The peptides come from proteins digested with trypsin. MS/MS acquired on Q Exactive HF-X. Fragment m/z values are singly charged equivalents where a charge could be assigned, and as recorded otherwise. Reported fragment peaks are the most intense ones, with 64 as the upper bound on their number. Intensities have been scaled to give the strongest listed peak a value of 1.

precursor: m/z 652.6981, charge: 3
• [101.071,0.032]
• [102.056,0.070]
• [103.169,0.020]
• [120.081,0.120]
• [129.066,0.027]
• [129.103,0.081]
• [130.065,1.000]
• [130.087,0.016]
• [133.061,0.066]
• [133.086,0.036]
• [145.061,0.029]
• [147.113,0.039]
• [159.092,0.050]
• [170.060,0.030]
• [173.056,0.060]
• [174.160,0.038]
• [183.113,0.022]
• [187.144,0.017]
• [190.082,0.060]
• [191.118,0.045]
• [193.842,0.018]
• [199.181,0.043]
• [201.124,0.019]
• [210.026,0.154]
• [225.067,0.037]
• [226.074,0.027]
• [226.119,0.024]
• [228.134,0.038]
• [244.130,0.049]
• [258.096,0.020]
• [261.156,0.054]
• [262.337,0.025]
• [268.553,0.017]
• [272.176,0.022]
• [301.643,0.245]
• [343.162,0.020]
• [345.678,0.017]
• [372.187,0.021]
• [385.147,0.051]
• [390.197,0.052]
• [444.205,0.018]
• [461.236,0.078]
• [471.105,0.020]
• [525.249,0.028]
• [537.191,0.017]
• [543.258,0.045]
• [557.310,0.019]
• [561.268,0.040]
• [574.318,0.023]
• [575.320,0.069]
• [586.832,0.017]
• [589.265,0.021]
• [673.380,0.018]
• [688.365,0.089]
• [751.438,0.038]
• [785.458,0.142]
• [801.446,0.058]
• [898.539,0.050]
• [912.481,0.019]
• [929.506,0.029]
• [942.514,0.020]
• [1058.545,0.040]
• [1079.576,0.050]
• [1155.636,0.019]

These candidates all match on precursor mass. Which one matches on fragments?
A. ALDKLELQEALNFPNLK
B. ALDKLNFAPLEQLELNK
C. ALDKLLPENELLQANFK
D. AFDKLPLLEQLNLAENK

Choice D, AFDKLPLLEQLNLAENK.

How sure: secure, 99%
Assignments: 101.07 = immonium Q, 102.06 = immonium E, 120.08 = immonium F, 129.10 = y1-H2O, 130.09 = y1-NH3, 147.11 = y1, 191.12 = a2, 244.13 = y2-NH3, 261.16 = y2, 372.19 = y3-H2O, 390.20 = y3, 444.21 = y4-NH3, 461.24 = y4, 557.31 = b5-H2O, 574.32 = y5, 575.32 = b5, 688.37 = y6, 785.46 = b7, 801.45 = y7, 898.54 = b8, 912.48 = y8-NH3, 929.51 = y8, 1058.55 = y9, 1155.64 = b10